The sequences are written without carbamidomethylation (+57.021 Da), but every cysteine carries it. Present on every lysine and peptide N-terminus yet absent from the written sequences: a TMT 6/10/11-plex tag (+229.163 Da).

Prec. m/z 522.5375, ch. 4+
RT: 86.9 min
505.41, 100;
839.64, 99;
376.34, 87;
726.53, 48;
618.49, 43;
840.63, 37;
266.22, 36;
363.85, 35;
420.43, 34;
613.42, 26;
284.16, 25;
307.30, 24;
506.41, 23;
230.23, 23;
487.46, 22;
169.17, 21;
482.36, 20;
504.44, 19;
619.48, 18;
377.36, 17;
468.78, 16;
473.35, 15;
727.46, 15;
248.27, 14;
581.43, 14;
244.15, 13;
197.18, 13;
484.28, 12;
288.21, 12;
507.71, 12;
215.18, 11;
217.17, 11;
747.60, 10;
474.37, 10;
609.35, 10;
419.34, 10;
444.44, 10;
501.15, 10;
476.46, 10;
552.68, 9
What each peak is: y2 505.41, b5 839.64, y1 376.34, b4 726.53, y3 618.49, b5 isotope 840.63, b4^2 363.85, b5^2 420.43, b3 613.42, b3^2 307.30, y2 isotope 506.41, b2 482.36, y3 isotope 619.48, y1 isotope 377.36, b6^2 468.78, b4 isotope 727.46, y4 747.60
Assignment: DHMLIPVSMSELEK
Confidence in the match: 0.99
Mods: only the fixed ones
Chemical formula: C86[13C]8H157N19[15N]2O27S2
Calculated monoisotopic mass: 2086.1208 Da
Precursor mass error: +0.0 ppm
Bonds covered: 9 of 13
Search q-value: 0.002
Taxon: Homo sapiens
Observed mass: 2086.121 Da
Order not shown by the fragments: D1-H2, V7-S10

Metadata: Species sampled: Homo sapiens. The proteins underwent trypsin digestion. Mass spectrometer: Orbitrap Fusion. Fragmentation method: HCD. Fragments were measured at unit resolution, so match them within 0.5 m/z.